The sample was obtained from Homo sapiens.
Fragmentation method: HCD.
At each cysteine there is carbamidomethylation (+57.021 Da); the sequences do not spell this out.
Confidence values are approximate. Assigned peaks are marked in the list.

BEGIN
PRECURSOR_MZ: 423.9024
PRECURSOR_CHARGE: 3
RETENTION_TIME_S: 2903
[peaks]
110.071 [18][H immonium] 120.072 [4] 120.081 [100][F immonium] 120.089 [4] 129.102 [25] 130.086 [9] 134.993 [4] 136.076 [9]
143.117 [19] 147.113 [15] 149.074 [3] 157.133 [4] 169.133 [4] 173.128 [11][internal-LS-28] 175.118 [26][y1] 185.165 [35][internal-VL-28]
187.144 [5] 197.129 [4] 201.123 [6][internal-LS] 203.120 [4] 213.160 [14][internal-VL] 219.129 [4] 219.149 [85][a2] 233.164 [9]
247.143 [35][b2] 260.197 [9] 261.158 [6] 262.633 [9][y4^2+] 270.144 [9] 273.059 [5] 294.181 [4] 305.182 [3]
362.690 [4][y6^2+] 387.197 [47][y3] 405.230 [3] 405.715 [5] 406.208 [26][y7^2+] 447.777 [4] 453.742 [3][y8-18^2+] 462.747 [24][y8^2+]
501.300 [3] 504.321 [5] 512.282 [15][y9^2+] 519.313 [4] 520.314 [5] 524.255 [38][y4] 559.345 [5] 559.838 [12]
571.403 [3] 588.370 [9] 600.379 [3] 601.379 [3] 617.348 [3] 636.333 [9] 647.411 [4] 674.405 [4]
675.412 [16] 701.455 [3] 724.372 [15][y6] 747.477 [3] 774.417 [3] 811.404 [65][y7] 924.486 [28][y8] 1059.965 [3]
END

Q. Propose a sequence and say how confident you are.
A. VFVLSSIHPDR
Confidence: firm, 99%

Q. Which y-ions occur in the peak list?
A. y1, y3, y4, y6, y7, y8 and y9.